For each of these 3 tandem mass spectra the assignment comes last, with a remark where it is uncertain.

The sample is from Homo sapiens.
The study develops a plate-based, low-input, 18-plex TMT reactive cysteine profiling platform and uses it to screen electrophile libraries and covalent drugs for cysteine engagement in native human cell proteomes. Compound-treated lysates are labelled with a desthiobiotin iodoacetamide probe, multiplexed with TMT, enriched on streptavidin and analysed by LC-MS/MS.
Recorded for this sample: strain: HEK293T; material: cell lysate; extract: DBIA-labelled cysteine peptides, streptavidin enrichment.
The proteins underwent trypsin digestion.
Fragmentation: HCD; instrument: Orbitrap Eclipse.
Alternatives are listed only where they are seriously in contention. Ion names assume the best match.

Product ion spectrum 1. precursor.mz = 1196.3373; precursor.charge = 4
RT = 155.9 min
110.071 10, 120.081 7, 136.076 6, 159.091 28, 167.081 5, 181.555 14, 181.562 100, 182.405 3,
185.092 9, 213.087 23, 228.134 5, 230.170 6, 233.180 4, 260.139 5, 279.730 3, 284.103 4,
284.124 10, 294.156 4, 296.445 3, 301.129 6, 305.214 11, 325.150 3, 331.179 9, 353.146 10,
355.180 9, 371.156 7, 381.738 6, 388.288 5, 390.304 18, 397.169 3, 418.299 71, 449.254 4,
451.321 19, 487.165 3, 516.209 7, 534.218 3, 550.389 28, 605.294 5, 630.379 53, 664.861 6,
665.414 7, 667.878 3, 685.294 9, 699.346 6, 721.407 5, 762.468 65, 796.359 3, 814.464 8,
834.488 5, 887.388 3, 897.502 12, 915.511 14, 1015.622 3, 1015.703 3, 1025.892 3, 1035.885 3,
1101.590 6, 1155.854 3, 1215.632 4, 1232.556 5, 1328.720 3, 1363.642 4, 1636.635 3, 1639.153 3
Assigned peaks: 418.299 is b(1), 762.468 is y(4), 630.379 is b(3), 159.091 is immonium W, 550.389 is y(2), 213.087 is int PD, 451.321 is y(1), 390.304 is a(1), 915.511 is b(6), 897.502 is b(6)-H2O, 305.214 is cleaved tag, 284.124 is int PDA, 110.071 is immonium H, 185.092 is int PS, 814.464 is b(5), 665.414 is y(3), 120.081 is immonium F, 371.156 is int PDAS, 136.076 is immonium Y, 381.738 is y(4)++, 301.129 is int WN, 1101.590 is b(7), 699.346 is int PSTWNL, 228.134 is int NL, 167.081 is int PS-H2O, 1215.632 is b(8), 294.156 is int VHG, 1328.720 is b(9), 534.218 is int PDASY, 487.165 is int YYC[Carbamidomethyl], 397.169 is int PDPS
Assignment: [TMTpro]-IPDPSTWNLNPDASYVYYC[Carbamidomethyl]AN[Deamidated]ETVHGVEFDFIPDVK[TMTpro]
Chance of being right: 0.45
Could also be: [TMTpro]-IPDPSTWNLN[Deamidated]PDASYVYYC[Carbamidomethyl]ANETVHGVEFDFIPDVK[TMTpro] 0.35; [TMTpro]-IPDPSTWNLNPDASYVYYC[Carbamidomethyl]ANETVHGVEFDFIPDVK[TMTpro] selected as M+1 0.10
Either deamidation, or the instrument picked a heavier isotope.
Measured neutral mass: 4781.320 Da

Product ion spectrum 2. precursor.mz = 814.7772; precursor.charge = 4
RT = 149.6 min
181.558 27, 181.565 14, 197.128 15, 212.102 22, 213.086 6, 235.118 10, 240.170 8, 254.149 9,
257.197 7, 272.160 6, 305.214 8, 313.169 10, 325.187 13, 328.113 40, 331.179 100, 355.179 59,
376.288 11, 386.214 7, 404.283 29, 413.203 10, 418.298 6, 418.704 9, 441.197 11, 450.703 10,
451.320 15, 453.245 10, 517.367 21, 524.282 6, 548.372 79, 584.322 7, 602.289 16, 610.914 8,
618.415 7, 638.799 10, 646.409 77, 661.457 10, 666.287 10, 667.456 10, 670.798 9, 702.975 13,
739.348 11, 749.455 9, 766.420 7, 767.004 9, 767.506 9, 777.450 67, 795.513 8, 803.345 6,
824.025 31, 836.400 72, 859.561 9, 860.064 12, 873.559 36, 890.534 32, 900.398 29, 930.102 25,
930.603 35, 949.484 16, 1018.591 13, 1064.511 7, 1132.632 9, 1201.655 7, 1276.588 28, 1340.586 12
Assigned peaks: 548.372 is y(2), 873.559 is b(12)++, 930.603 is b(13)++ M+1, 824.025 is b(11)++, 930.102 is b(13)++, 451.320 is y(1), 702.975 is b(8)++, 667.456 is b(7)++, 661.457 is y(3), 767.506 is b(9)++ M+1, 767.004 is b(9)++, 610.914 is b(6)++, 305.214 is cleaved tag, 795.513 is b(10)++, 418.298 is b(1)
Assignment: [TMTpro]-LLGK[TMTpro]VTIAQGGVLPNIQAVLLPK[TMTpro] selected as M+1
Chance of being right: 0.98
Could also be: -
Modifications: a TMTpro tag on the N-terminus, a TMTpro tag on K4 and a TMTpro tag on K23
Molecular formula: C133[13C]21H267N31[15N]6O37
Intensity explained: 24%
Cleavages seen: 12 of 22
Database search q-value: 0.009
Measured neutral mass: 3255.080 Da (M+1 peak)

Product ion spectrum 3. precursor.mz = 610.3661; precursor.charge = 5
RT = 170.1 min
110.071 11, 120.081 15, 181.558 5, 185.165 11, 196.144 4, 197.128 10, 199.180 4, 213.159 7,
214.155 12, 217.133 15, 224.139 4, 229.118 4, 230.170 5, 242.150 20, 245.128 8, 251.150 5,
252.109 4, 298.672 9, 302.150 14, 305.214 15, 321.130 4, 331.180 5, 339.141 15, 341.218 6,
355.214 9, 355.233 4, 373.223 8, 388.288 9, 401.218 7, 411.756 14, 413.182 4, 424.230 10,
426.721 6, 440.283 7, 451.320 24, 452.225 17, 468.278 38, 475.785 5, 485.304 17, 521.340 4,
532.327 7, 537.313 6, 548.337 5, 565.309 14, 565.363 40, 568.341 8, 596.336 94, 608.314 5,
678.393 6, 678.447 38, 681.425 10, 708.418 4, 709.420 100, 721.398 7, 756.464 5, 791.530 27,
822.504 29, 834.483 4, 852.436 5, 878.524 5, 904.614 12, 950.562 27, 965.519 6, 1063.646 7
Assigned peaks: 709.420 is b(3), 596.336 is b(2), 565.363 is y(2), 678.447 is y(3), 468.278 is b(1), 822.504 is b(4), 791.530 is y(4), 950.562 is b(5), 451.320 is y(1), 242.150 is int QL, 452.225 is int ISNH, 120.081 is immonium F, 217.133 is int PF-CO, 339.141 is int SNH, 305.214 is cleaved tag, 302.150 is int PFG, 904.614 is y(5), 214.155 is int QL-CO, 110.071 is immonium H, 185.165 is int LV-CO, 681.425 is a(3), 568.341 is a(2), 245.128 is int PF, 213.159 is int LV, 1063.646 is b(6), 440.283 is a(1), 401.218 is int PFGV, 341.218 is int QLV, 756.464 is y(11)++, 548.337 is y(2)-NH3, 878.524 is y(13)++, 251.150 is int HL, 229.118 is int VE, 355.233 is int QLL, 321.130 is int SNH-H2O, 252.109 is int NH, 521.340 is y(6)++
Assignment: [TMTpro]-YQLLQLVEPFGVISNHLILNK[TMTpro] selected as M+1
Chance of being right: 0.99
Could also be: -
Modifications: a TMTpro tag on the N-terminus and a TMTpro tag on K21
Molecular formula: C131[13C]14H234N30[15N]4O36
Intensity explained: 78%
Cleavages seen: 14 of 20
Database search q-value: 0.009
Measured neutral mass: 3046.794 Da (M+1 peak)